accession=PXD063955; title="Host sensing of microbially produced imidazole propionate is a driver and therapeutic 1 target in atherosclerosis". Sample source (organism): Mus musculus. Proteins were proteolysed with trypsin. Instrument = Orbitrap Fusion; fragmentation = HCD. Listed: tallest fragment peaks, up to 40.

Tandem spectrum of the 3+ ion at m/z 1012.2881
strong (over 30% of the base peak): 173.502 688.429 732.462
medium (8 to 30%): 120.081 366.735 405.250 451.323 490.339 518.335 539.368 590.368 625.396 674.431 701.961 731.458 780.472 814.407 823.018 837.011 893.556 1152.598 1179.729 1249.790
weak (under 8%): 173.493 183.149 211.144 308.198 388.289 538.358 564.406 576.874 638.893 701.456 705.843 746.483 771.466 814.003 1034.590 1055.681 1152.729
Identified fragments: y1+ at 451.323; y2+ at 538.358; y4+ at 732.462; y4++ at 366.735; y7+ at 1055.681; y8+ at 1152.729; y8++ at 576.874; y9+ at 1249.790; y9++ at 625.396; b5+ at 1179.729; b5++ at 590.368; b6++ at 638.893; b7++ at 688.429; b9++ at 780.472; b10++ at 837.011; b11++ at 893.556; b9-H2O++ at 771.466; int(LP-CO) at 183.149; int(LP) at 211.144; int(LPP) at 308.198; int(LPPP) at 405.250; int(PPPLI) at 518.335
Peptide call: (tmtpro)-ALEK(tmtpro)EPVPSILPPPLIPPSK(tmtpro) (0.90)
Calculated mass: 3033.8664 Da
Precursor error: -7.9 ppm
Matched intensity: 67%
Backbone bonds with an ion: 11 of 19
Source protein: Epidermal growth factor receptor substrate 15-like 1 (Eps15l1, Q60902)
Organism: Mus musculus
Neutral mass: 3033.842 Da